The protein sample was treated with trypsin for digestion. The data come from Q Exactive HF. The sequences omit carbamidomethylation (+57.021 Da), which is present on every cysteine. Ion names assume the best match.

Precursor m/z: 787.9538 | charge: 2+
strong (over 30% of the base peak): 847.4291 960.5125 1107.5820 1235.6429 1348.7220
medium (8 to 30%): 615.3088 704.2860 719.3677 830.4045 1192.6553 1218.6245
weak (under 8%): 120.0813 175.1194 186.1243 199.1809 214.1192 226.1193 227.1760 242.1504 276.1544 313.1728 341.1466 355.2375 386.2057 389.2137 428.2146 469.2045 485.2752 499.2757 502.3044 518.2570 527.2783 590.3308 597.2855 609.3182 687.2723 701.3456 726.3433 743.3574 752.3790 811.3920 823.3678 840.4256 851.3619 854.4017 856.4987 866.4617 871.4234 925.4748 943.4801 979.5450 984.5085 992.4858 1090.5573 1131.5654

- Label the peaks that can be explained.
  175.1194 [y1], 590.3308 [y5], 719.3677 [y6], 847.4291 [y7], 960.5125 [y8], 1107.5820 [y9], 1235.6429 [y10], 1348.7220 [y11], 227.1760 [b2], 830.4045 [y7-NH3], 943.4801 [y8-NH3], 1090.5573 [y9-NH3], 1218.6245 [y10-NH3], 609.3182 [y10-H2O^2], 199.1809 [a2], 242.1504 [internal LQ], 355.2375 [internal ILQ], 502.3044 [internal ILQF], 120.0813 [F immonium]

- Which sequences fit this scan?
  LILQFLQESNLTR
Estimated confidence: secure, 99%
Probably mixed in: NVVDVPQSFEDFLQQPDQQK (3+, m/z 787.72): 214.1192 [b2], 428.2146 [b4], 518.2570 [y4], 615.3088 [y5], 871.4234 [y7], 984.5085 [y8]